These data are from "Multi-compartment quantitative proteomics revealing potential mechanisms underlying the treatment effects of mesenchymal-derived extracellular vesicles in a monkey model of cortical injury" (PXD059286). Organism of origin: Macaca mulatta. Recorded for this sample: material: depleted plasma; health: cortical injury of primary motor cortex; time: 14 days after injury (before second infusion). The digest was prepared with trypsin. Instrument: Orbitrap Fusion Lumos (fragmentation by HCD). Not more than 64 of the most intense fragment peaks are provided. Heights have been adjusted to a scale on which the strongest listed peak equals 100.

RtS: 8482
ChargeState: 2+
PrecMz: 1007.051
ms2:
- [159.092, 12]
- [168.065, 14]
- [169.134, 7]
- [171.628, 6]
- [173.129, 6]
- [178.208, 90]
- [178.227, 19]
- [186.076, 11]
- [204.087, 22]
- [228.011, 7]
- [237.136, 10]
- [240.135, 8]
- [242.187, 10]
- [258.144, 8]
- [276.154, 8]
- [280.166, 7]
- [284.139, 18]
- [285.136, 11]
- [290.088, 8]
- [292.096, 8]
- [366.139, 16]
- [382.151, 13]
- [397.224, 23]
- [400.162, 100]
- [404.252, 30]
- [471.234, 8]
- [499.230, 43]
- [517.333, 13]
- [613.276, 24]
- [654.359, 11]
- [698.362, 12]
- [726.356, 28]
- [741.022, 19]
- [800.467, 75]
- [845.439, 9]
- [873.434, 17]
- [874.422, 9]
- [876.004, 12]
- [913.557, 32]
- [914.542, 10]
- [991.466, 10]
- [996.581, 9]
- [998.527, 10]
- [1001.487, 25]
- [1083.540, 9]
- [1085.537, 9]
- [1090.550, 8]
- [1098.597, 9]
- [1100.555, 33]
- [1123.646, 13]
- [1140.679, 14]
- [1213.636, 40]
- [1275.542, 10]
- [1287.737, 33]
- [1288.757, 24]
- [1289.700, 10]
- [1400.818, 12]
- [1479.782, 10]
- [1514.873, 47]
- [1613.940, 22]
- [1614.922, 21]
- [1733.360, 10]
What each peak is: 276.154: y2, 404.252: y3, 517.333: y4, 800.467: y6, 913.557: y7, 1140.679: y9, 1287.737: y10, 1400.818: y11, 1514.873: y12, 1613.940: y13, 876.004: y14^2+, 400.162: b3, 499.230: b4, 613.276: b5, 726.356: b6, 873.434: b7, 1001.487: b8, 1100.555: b9, 1213.636: b10, 258.144: y2-H2O, 1123.646: y9-NH3, 382.151: b3-H2O, 1083.540: b9-NH3, 471.234: a4, 698.362: a6, 998.527: parent-NH3^2+, 237.136: int HV, 242.187: int LK, 284.139: int PW, 285.136: int FH, 397.224: int LPW, 654.359: int PWLKE, 159.092: imm. W
ID: DFHVNLFQVLPWLKEK (confidence 0.99)
Monoisotopic mass: 2012.0884 Da
Bond coverage: 12 of 15
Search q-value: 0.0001
Order not fixed by the main ion series: D1-F2, P11-W12, E15-K16